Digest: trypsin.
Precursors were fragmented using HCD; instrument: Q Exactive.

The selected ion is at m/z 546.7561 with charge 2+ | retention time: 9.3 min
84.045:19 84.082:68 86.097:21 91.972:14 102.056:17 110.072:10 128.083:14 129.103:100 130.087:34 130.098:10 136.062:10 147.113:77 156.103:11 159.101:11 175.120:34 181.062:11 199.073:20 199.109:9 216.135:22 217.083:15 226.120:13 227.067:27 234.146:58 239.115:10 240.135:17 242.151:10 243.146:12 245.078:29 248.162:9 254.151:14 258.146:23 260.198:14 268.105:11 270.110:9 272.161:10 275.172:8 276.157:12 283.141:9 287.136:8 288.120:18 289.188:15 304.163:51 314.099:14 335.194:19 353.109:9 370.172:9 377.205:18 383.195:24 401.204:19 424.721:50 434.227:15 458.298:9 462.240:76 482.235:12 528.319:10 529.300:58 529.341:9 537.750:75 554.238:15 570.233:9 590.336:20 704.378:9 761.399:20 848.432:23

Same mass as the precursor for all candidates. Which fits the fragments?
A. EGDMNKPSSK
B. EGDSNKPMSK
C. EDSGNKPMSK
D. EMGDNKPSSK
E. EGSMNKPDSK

C, EDSGNKPMSK. Number of matched b and y ions: 3 for A, 6 for B, 10 for C, 3 for D and 3 for E.

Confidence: 99%
Fragment matches: 147.113 [y1+] | 234.146 [y2+] | 462.240 [y4+] | 590.336 [y5+] | 704.378 [y6+] | 761.399 [y7+] | 848.432 [y8+] | 424.721 [y8++] | 482.235 [y9++] | 245.078 [b2+] | 129.103 [y1-H2O+] | 130.087 [y1-NH3+] | 216.135 [y2-H2O+] | 227.067 [b2-H2O+] | 314.099 [b3-H2O+] | 102.056 [a1+] | 217.083 [a2+] | 537.750 [parent-H2O++] | 243.146 [internal-NK] | 84.045 [immonium E-H2O] | 84.082 [immonium K-NH3]